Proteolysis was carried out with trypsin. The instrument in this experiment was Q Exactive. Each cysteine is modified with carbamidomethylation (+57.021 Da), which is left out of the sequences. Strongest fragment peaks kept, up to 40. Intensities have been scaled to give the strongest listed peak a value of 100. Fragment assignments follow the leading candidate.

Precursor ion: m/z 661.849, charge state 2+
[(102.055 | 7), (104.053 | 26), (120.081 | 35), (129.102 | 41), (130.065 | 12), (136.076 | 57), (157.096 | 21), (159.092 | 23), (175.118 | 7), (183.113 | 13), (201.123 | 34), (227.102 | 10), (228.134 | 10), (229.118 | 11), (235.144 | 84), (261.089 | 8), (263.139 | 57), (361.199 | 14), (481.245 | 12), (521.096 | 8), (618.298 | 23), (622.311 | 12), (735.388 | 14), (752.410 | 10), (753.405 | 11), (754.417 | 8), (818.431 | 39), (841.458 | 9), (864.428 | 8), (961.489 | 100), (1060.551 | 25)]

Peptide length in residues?
The peptide is 10 residues long.

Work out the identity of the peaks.
y1 +R	175.118
y4 +WNF	622.311
y5 +L	735.388
y6 +E	864.428
y7 +P	961.489
y7^2	481.245
y8 +V	1060.551
b2 +YV	263.139
a2	235.144
int(PE)	227.102
imm. E	102.055
imm. F	120.081
imm. Y	136.076
imm. W	159.092

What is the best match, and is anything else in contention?
YVVPELWNFR - high, 99%

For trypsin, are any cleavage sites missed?
No missed sites.

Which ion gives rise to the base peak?
The peak at m/z 961.489 comes from y7, that is, the last 7 residues (PELWNFR), charge 1+.

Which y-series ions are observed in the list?
y1, y4, y5, y6, y7 and y8.

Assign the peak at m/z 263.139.
m/z 263.139 is labelled b2, which refers to the first 2 residues (YV), charge 1+.